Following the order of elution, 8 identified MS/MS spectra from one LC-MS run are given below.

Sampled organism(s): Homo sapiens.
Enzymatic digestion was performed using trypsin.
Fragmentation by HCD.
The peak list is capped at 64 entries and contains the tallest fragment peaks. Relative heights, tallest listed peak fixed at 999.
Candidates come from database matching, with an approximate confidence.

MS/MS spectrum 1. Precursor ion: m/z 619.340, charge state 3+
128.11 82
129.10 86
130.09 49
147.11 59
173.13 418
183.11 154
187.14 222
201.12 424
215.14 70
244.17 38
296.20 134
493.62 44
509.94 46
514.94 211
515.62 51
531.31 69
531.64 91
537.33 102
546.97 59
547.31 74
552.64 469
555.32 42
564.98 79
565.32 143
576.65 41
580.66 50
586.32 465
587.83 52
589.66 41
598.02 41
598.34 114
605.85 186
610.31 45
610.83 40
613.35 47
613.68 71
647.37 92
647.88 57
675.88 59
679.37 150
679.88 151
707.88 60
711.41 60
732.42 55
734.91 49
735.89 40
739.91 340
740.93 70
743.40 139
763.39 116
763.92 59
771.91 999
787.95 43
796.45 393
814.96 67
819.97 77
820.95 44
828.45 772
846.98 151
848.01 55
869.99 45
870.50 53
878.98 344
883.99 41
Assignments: 771.91 -> y13^2, 828.45 -> y14^2, 552.64 -> y14^3, 586.32 -> y15^3, 201.12 -> b2, 173.13 -> a2, 796.45 -> y14-CH4SO^2, 878.98 -> y15^2, 739.91 -> y13-CH4SO^2, 187.14 -> internal TL-CO, 514.94 -> y13^3, 605.85 -> y10^2, 183.11 -> b2-H2O, 679.88 -> y11^2+i, 846.98 -> y15-CH4SO^2, 679.37 -> y11^2, 743.40 -> y12^2, 296.20 -> b3-H2O, 763.39 -> y13-NH3^2, 537.33 -> y9^2, 129.10 -> y1-H2O, 215.14 -> internal TL, 147.11 -> y1, 130.09 -> y1-NH3
First choice: VTLGQM(+15.99)HGLLTERRTK [confident]
Source protein: [Pyruvate dehydrogenase [acetyl-transferring]]-phosphatase 1, mitochondrial (PDP1, Q9P0J1) | Taxon: Homo sapiens

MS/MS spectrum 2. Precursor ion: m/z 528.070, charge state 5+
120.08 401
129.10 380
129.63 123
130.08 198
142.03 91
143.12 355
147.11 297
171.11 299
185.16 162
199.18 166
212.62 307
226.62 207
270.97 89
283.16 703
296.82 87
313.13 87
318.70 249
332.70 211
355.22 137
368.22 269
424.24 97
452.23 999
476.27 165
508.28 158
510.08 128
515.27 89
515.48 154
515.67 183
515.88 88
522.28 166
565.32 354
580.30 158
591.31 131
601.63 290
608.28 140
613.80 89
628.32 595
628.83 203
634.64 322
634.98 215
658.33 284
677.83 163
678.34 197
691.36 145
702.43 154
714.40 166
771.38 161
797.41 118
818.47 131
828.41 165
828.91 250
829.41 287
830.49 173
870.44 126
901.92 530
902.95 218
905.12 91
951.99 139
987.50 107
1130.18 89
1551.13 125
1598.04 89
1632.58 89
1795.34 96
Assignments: 452.23 -> b4, 283.16 -> b5^2, 901.92 -> y14^2, 120.08 -> imm F, 129.10 -> y1-H2O, 565.32 -> b5, 634.64 -> y15^3, 147.11 -> y1, 601.63 -> y14^3, 658.33 -> y16^3, 368.22 -> b7^2, 332.70 -> b6^2, 226.62 -> b4^2, 130.08 -> y1-NH3, 771.38 -> y12^2, 691.36 -> y17^3, 424.24 -> a4, 515.27 -> prec-CH4SO^5
First choice: SRAHLVAVFNEYQRM(+15.99)TGRDIEK [probable]
Source protein: Annexin A11 (ANXA11, P50995) | Taxon: Homo sapiens

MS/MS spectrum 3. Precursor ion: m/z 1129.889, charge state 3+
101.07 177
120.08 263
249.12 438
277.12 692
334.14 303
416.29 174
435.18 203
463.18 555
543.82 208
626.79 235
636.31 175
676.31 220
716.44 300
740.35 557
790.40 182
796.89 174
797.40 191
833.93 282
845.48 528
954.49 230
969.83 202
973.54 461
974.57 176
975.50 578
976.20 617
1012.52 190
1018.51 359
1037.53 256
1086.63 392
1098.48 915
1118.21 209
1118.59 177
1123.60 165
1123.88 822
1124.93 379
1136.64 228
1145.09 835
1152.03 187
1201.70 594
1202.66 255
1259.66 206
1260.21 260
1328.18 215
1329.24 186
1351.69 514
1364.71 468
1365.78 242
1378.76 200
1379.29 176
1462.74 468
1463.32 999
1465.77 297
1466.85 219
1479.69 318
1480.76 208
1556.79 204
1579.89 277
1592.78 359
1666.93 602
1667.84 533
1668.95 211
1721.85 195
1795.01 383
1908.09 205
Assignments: 1098.48 -> b10, 1145.09 -> y20^2, 1123.88 -> prec-NH3^3, 277.12 -> b2, 740.35 -> b14^2, 463.18 -> b4, 845.48 -> y7, 1462.74 -> y26^2, 1364.71 -> y11, 973.54 -> y8, 249.12 -> a2, 1086.63 -> y9, 1592.78 -> b15, 1018.51 -> y17^2, 1479.69 -> b14, 334.14 -> b3, 716.44 -> y6, 1465.77 -> y12, 833.93 -> y14^2, 120.08 -> imm F, 1037.53 -> y28^3, 626.79 -> b12^2, 954.49 -> y16^2, 676.31 -> b13^2, 1328.18 -> y23^2, 543.82 -> y9^2, 1259.66 -> y22^2, 435.18 -> b8^2, 797.40 -> b15^2+i, 790.40 -> y13^2, 101.07 -> imm Q, 636.31 -> internal PATHTQ, 416.29 -> y3, 796.89 -> b15^2
First choice: FEGEPATHTQPGVQLQSNTYDLQESNVRLK selected as M+1 [probable]
Source protein: Septin-6 (SEPTIN6, Q14141) | Taxon: Homo sapiens

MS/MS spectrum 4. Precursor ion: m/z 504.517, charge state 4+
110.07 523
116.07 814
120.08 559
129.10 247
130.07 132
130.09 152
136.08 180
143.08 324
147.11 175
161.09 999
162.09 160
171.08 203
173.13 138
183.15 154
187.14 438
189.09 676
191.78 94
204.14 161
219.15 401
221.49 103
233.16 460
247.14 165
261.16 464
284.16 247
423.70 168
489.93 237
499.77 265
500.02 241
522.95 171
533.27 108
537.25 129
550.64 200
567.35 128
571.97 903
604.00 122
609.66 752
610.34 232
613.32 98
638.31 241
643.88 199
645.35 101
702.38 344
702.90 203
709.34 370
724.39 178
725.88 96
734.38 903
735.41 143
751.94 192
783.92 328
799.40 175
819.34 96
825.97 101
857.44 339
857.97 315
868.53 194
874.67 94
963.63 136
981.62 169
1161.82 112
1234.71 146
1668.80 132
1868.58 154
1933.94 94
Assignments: 161.09 -> a2, 571.97 -> y15^3, 734.38 -> y13^2, 609.66 -> y16^3, 189.09 -> b2, 120.08 -> imm F, 110.07 -> imm H, 261.16 -> internal LF, 233.16 -> internal LF-CO, 219.15 -> internal FV-CO, 709.34 -> y6, 702.38 -> y13-CH4SO^2, 857.44 -> y15^2, 783.92 -> y14^2, 129.10 -> y1-H2O, 284.16 -> b3-H2O, 500.02 -> prec-H2O^4, 489.93 -> y13^3, 171.08 -> b2-H2O, 147.11 -> y1, 522.95 -> y14^3, 423.70 -> y7^2, 247.14 -> internal FV, 204.14 -> y2, 130.09 -> y1-NH3, 537.25 -> y4, 645.35 -> b6, 725.88 -> y13-NH3^2
First choice: STLFVPRLPASHATWM(+15.99)GK [confident]
Source protein: Xaa-Pro dipeptidase (PEPD, P12955) | Taxon: Homo sapiens

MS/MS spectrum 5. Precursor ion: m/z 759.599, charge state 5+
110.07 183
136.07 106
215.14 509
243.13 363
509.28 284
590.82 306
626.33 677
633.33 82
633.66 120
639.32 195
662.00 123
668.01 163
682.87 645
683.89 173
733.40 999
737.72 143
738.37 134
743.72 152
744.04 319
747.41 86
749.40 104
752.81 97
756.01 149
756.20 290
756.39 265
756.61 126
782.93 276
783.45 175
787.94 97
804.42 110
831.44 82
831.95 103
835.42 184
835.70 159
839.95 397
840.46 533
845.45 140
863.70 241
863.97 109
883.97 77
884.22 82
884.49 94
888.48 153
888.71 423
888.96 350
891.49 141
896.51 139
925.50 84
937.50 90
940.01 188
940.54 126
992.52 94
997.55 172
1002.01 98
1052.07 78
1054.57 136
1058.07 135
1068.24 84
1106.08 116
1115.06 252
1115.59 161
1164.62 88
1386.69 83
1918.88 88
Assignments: 733.40 -> y12^2, 626.33 -> y10^2, 682.87 -> y11^2, 840.46 -> y14^2+i, 215.14 -> a2, 839.95 -> y14^2, 243.13 -> b2, 590.82 -> y9^2, 509.28 -> y8^2, 782.93 -> y13^2, 1115.06 -> b19^2, 940.01 -> y16^2, 110.07 -> imm H, 668.01 -> b17^3, 743.72 -> b19^3, 891.49 -> y23^3, 896.51 -> y15^2, 804.42 -> y6-NH3, 136.07 -> imm Y, 831.95 -> y14-NH3^2+i, 831.44 -> y14-NH3^2
First choice: ELVLHYQHTSLVQHNDSLNVTLAYPVYAQQRR selected as M+1 [probable]
Source protein: Phosphatidylinositol 3-kinase regulatory subunit alpha (PIK3R1, P27986) | Taxon: Homo sapiens

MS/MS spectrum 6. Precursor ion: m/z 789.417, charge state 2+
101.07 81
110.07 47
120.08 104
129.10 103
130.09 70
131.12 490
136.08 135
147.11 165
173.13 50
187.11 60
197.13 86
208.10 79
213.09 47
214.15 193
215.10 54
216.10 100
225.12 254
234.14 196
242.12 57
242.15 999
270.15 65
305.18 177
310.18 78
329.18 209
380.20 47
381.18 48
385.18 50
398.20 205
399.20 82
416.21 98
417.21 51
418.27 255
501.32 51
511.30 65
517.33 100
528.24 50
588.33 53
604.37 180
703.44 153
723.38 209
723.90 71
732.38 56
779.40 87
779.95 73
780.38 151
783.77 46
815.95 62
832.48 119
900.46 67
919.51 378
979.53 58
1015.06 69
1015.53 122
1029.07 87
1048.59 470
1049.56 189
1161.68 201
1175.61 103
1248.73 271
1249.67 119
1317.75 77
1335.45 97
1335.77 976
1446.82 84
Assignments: 242.15 -> b2, 919.51 -> y9, 418.27 -> y4, 225.12 -> b2-NH3, 723.38 -> y14-H2O^2, 329.18 -> b3, 398.20 -> b4-H2O, 234.14 -> y2, 214.15 -> a2, 604.37 -> y6, 305.18 -> y3, 147.11 -> y1, 703.44 -> y7, 832.48 -> y8, 129.10 -> y1-H2O, 517.33 -> y5, 216.10 -> internal QS, 416.21 -> b4, 101.07 -> imm Q, 130.09 -> y1-NH3, 187.11 -> internal VS, 732.38 -> y14^2
First choice: LQSSLESEVSVLASK selected as M+1 [probable]
Source protein: Ankycorbin (RAI14, Q9P0K7) | Taxon: Homo sapiens

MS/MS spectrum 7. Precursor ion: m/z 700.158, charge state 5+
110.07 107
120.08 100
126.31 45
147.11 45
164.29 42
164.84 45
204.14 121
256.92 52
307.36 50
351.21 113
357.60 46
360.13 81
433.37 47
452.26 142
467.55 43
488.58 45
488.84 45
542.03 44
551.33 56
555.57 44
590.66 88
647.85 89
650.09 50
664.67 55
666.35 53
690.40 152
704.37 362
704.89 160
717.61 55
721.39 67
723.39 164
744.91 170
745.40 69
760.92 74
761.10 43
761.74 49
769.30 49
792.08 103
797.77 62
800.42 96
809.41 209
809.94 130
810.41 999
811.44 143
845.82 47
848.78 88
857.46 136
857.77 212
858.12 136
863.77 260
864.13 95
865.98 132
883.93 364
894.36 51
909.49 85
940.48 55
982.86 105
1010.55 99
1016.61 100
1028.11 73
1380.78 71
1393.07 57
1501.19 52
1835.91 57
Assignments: 810.41 -> y8, 883.93 -> b14^2, 704.37 -> b11^2, 809.41 -> y15^2, 723.39 -> y7, 452.26 -> y4, 857.46 -> y16-NH3^2, 204.14 -> y2, 351.21 -> y3, 110.07 -> imm H, 120.08 -> imm F, 800.42 -> y15-H2O^2, 551.33 -> y5, 940.48 -> b15^2, 666.35 -> y6, 147.11 -> y1
First choice: VQDYLRRFESIPDM(+15.99)LELDHLTVSGDVTFGK [probable]
Source protein: UTP--glucose-1-phosphate uridylyltransferase (UGP2, Q16851) | Taxon: Homo sapiens

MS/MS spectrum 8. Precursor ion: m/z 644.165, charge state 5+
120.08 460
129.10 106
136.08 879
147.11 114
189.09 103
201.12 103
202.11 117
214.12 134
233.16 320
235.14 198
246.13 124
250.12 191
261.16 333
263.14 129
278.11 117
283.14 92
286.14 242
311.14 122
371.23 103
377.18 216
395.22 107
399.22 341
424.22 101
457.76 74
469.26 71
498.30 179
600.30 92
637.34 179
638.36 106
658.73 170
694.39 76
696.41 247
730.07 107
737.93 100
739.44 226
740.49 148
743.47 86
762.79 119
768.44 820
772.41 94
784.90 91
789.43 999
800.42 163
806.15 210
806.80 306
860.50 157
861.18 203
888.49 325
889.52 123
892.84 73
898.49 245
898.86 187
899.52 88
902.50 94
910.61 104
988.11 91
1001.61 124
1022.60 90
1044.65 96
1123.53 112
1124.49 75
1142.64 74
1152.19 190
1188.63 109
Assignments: 136.08 -> imm Y, 768.44 -> y20^3, 120.08 -> imm F, 261.16 -> b2, 233.16 -> a2, 696.41 -> y18^3, 898.49 -> y23^3, 739.44 -> y19^3, 377.18 -> internal YVN, 806.15 -> y21^3, 637.34 -> b5, 658.73 -> y17^3, 800.42 -> b6, 860.50 -> y22^3, 740.49 -> y6, 147.11 -> y1, 910.61 -> y8, 371.23 -> internal KLE, 424.22 -> b3, 772.41 -> a6
First choice: IFYVNYLSELSEHVKLEQLGIPRQVLK selected as M+1 [probable]
Source protein: Rho GTPase-activating protein 1 (ARHGAP1, Q07960) | Taxon: Homo sapiens